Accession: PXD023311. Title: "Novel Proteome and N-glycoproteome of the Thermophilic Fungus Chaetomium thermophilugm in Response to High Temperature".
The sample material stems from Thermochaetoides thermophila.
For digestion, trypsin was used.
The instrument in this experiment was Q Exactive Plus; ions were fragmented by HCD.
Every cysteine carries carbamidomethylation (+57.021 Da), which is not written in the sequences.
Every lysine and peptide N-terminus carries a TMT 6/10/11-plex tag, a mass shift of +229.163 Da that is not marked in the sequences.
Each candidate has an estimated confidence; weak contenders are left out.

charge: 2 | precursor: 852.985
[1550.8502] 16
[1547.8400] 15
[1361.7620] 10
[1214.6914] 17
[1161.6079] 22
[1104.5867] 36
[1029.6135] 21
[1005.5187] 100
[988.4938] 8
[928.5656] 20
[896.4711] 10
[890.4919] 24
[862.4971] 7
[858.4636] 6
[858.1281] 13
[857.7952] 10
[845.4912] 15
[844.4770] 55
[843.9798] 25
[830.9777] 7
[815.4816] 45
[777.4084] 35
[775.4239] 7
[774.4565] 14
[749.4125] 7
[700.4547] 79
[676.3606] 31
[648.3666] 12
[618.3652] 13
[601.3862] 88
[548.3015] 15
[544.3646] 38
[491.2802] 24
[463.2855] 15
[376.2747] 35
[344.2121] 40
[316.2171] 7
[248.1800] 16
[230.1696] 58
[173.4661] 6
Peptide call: NFGQTIDVGPAK
Confidence in the match: secure, 99%
Lower-ranked matches: none
Modified residues: only the fixed ones
Monoisotopic mass: 1703.9612 Da
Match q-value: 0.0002
Protein: aldehyde dehydrogenase (NAD(+)) (CTHT_0024230, G0S5B6)
Identified fragments:
[1550.8502] 16 (?)
[1547.8400] 15 (?)
[1361.7620] 10 (y11+)
[1214.6914] 17 (y10+)
[1161.6079] 22 (b9+)
[1104.5867] 36 (b8+)
[1029.6135] 21 (y8+)
[1005.5187] 100 (b7+)
[988.4938] 8 (b7-NH3+)
[928.5656] 20 (y7+)
[896.4711] 10 (?)
[890.4919] 24 (b6+)
[862.4971] 7 (a6+)
[858.4636] 6 (?)
[858.1281] 13 (?)
[857.7952] 10 (?)
[845.4912] 15 (?)
[844.4770] 55 (parent-NH3++)
[843.9798] 25 (parent-H2O++)
[830.9777] 7 (?)
[815.4816] 45 (y6+)
[777.4084] 35 (b5+)
[775.4239] 7 (?)
[774.4565] 14 (?)
[749.4125] 7 (a5+)
[700.4547] 79 (y5+)
[676.3606] 31 (b4+)
[648.3666] 12 (a4+)
[618.3652] 13 (?)
[601.3862] 88 (y4+)
[548.3015] 15 (b3+)
[544.3646] 38 (y3+)
[491.2802] 24 (b2+)
[463.2855] 15 (a2+)
[376.2747] 35 (y1+)
[344.2121] 40 (b1+)
[316.2171] 7 (a1+)
[248.1800] 16 (?)
[230.1696] 58 (cleaved tag)
[173.4661] 6 (?)